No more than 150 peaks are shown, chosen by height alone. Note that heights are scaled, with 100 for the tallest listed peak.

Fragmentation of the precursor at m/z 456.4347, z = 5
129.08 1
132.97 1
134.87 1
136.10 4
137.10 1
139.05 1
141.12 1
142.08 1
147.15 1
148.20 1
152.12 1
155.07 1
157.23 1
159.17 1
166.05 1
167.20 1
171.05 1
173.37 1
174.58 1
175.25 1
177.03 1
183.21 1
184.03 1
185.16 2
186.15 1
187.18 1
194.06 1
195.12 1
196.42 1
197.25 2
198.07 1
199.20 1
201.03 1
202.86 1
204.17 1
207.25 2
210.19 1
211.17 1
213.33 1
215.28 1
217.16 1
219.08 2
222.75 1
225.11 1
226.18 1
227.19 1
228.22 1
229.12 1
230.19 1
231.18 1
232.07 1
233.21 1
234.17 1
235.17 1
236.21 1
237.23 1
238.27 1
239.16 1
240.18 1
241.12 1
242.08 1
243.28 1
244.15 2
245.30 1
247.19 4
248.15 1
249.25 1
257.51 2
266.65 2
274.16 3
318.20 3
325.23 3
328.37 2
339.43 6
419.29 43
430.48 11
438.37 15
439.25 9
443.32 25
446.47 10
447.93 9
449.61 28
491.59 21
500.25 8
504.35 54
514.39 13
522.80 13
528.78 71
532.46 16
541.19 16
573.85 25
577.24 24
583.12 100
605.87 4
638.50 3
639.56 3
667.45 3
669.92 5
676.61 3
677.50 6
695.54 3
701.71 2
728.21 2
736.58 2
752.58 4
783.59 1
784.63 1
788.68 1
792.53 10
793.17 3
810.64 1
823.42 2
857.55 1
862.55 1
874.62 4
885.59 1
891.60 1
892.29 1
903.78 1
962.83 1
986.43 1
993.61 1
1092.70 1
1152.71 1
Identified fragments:
y3+ 318.20
y4+ 419.29
y5+ 532.46
y5++ 266.65
y6+ 695.54
y7+ 823.42
b2+ 247.19
b5++ 328.37
b7++ 443.32
b11+++ 447.93
b13++ 792.53
b13+++ 528.78
y5-H2O+ 514.39
y6-H2O+ 677.50
y10-H2O++ 573.85
b13-H2O+++ 522.80
a2+ 219.08
y10++ or b14+++ 583.12
immonium Y 136.10
Candidate sequences:
- VFHRDDDTKLIDQYLTNGK, probability 0.99
Monoisotopic mass: 2277.1390 Da
Precursor error: -0.8 ppm
Explained intensity: 55%
Neutral mass: 2277.137 Da
Residues whose order the peaks leave open: V1-F2, H3-D5, T8-I11, N17-K19

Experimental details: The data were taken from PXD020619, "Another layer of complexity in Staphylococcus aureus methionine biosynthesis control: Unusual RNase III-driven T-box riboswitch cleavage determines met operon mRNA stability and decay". Species: Staphylococcus aureus subsp. aureus str. Newman. Sample details: strain: Newman; material: cells; medium: chemically defined medium without methionine; treatment: methionine addition after methionine deprivation; dose: 10 mM methionine. Proteins were subjected to digestion with trypsin. Fragment m/z values are accurate only to about 0.5.